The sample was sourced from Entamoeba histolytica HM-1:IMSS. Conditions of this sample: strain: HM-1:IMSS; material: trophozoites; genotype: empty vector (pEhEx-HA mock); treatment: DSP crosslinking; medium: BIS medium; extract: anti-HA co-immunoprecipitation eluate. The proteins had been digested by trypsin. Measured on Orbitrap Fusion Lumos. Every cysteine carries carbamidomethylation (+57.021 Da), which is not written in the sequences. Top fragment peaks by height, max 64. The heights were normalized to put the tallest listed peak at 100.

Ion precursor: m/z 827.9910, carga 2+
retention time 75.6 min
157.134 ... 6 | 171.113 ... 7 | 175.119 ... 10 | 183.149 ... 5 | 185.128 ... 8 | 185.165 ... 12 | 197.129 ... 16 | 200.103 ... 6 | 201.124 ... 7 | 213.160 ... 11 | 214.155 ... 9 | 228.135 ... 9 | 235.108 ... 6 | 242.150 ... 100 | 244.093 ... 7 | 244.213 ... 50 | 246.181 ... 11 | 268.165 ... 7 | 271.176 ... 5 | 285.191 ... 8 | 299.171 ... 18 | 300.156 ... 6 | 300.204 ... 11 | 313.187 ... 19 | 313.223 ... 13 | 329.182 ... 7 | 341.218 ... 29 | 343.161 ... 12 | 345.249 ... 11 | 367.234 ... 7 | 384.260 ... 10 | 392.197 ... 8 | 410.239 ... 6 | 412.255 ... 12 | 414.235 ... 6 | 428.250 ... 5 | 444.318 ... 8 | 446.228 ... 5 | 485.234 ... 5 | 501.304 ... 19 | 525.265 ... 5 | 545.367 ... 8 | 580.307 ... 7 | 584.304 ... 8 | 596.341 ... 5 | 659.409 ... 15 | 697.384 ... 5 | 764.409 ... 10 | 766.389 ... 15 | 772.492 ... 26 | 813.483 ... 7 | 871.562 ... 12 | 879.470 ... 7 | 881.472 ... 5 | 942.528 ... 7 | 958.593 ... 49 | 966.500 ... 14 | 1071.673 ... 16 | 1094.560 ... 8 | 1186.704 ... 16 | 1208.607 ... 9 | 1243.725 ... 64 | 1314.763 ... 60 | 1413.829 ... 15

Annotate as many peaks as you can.
246.181 -> y2 | 345.249 -> y3 | 444.318 -> y4 | 545.367 -> y5 | 659.409 -> y6 | 772.492 -> y7 | 871.562 -> y8 | 958.593 -> y9 | 1071.673 -> y10 | 1186.704 -> y11 | 1243.725 -> y12 | 1314.763 -> y13 | 1413.829 -> y14 | 242.150 -> b3 | 341.218 -> b4 | 412.255 -> b5 | 584.304 -> b7 | 697.384 -> b8 | 214.155 -> a3 | 313.223 -> a4 | 384.260 -> a5 | 171.113 -> internal-VA | 185.165 -> internal-IV-CO | 201.124 -> internal-IS | 213.160 -> internal-IV | 228.135 -> internal-LN | 244.093 -> internal-AGD | 329.182 -> internal-LNT | 343.161 -> internal-VAGD | 414.235 -> internal-SVLN | 428.250 -> internal-VLNT

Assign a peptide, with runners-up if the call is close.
{"GAIVAGDISVLNTVVVK": "99%"}
Likely interfering peptide: LADFNQSIWYIER (2+), giving 175.119 -> y1 | 185.128 -> b2 | 300.156 -> b3 | 580.307 -> y4 | 766.389 -> y5 | 879.470 -> y6 | 966.500 -> y7 | 1094.560 -> y8 | 1208.607 -> y9